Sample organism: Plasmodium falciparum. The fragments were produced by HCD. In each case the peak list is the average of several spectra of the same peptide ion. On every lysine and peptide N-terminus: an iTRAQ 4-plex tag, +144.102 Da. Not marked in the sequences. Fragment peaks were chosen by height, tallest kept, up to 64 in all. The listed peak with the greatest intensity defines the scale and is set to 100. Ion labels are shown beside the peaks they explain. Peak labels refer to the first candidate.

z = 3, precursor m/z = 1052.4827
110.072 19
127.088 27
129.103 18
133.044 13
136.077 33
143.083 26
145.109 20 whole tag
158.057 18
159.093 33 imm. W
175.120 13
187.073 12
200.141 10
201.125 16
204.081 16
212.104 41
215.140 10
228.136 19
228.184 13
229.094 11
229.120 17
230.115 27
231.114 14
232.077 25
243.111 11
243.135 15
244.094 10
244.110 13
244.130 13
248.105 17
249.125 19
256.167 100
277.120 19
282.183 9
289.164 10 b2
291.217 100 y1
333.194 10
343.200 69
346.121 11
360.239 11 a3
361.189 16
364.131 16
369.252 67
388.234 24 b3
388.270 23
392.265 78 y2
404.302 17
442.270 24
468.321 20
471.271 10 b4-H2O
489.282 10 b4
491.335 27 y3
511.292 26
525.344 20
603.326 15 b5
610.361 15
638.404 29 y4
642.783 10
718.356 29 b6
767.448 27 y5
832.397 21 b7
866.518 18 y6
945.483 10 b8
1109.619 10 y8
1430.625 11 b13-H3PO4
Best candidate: GSVTNDNLS(ph)DDGEIEFEGWVEFVTK (confidence 0.99)
Modifications: phosphorylation on S9 | Elemental formula: C130[13C]6H204N31[15N]2O51P | Theoretical neutral mass: 3154.4264 Da | Intensity explained: 34% | Cleavages seen: 14 of 24